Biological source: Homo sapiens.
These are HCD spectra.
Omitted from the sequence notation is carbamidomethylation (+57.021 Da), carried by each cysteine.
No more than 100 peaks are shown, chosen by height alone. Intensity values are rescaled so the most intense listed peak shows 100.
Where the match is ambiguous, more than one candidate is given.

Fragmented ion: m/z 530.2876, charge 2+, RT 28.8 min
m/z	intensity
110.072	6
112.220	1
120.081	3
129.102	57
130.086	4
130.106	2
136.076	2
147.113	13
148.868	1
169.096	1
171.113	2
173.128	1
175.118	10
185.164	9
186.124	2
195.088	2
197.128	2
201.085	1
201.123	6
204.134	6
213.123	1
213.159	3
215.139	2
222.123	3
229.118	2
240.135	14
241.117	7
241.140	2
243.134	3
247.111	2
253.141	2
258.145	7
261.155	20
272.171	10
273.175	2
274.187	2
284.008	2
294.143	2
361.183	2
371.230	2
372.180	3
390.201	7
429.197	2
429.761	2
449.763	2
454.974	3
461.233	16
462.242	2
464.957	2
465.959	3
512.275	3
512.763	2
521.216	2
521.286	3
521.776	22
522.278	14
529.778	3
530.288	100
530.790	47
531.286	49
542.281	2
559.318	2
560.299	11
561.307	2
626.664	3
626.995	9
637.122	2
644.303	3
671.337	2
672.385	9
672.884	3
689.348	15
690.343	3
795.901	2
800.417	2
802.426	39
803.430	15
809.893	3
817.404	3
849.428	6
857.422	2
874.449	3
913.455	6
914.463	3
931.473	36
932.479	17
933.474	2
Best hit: KELEVAEGGK [almost certain]
PTMs: none | Molecular formula: C45H78N12O17 | Precursor error: -0.1 ppm | Protein match: Hsp90 co-chaperone Cdc37 (CDC37, Q16543) | Residues: 69-78 | Taxon: Homo sapiens | Measured neutral mass: 1058.561 Da
Annotation: 147.11 -> y1 +K | 204.13 -> y2 +G | 261.16 -> y3 +G | 390.20 -> y4 +E | 461.23 -> y5 +A | 560.30 -> y6 +V | 689.35 -> y7 +E | 802.43 -> y8 +L | 931.47 -> y9 +E | 258.15 -> b2 +KE | 371.23 -> b3 +L | 913.46 -> b9 | 129.10 -> y1-H2O | 130.09 -> y1-NH3 | 186.12 -> y2-H2O | 372.18 -> y4-H2O | 671.34 -> y7-H2O | 240.14 -> b2-H2O | 241.12 -> b2-NH3 | 521.29 -> parent-H2O^2+ | 521.78 -> parent-NH3^2+ | 530.29 -> parent^2+ | 171.11 -> internal-VA | 201.09 -> internal-AE | 201.12 -> internal-EV-CO | 215.14 -> internal-EL-CO | 229.12 -> internal-EV | 243.13 -> internal-EL | 429.20 -> internal-EVAE | 130.11 -> y1-H2O iso1 | 241.14 -> b2-H2O iso1 | 522.28 -> parent-NH3^2+ iso1 | 530.79 -> parent^2+ iso1 | 531.29 -> parent^2+ iso2 | 561.31 -> y6 iso1 | 803.43 -> y8 iso1 | 914.46 -> b9 iso1 | 932.48 -> y9 iso1